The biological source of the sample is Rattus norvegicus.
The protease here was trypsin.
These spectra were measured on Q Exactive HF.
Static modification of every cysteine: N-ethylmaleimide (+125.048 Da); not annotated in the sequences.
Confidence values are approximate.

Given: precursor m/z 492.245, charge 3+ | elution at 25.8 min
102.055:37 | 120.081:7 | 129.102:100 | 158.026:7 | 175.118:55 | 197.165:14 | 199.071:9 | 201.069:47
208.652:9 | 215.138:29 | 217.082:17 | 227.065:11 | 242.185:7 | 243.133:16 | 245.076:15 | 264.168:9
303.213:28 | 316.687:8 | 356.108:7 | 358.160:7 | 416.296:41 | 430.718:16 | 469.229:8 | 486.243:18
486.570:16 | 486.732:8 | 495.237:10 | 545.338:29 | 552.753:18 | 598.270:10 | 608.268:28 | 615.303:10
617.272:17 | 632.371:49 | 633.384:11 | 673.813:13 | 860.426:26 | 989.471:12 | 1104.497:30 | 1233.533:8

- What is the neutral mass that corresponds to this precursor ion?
  (m/z − 1.00728) × 3 = 1473.713 Da.

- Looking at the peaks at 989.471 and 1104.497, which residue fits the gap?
  Observed difference: 115.026. Matching residue: aspartate (D). Residue mass: 115.027.

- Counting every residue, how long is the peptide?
  Residue count: 11.

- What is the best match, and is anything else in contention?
  KLEDECSELKR
Assignment confidence: 99%

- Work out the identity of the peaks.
  175.118 y1 +R, 303.213 y2 +K, 416.296 y3 +L, 208.652 y3^2+, 545.338 y4 +E, 632.371 y5 +S, 316.687 y5^2+, 860.426 y6 +C, 430.718 y6^2+, 989.471 y7 +E, 495.237 y7^2+, 1104.497 y8 +D, 552.753 y8^2+, 1233.533 y9 +E, 617.272 y9^2+, 673.813 y10^2+ +L, 242.185 b2 +KL, 615.303 b5 +EDE, 264.168 y4-H2O^2+, 608.268 y9-H2O^2+, 469.229 b4-NH3, 598.270 b5-NH3, 486.243 parent-H2O^3+, 486.570 parent-NH3^3+, 199.071 SE-H2O internal, 215.138 LE-CO internal, 217.082 SE internal, 227.065 ED-H2O internal, 243.133 LE internal, 245.076 ED internal, 358.160 LED internal, 102.055 immonium E

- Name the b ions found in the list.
  b2 and b5.

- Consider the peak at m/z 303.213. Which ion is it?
  Ion: y2. m/z: 303.213. Corresponds to the last 2 residues (KR), charge 1+.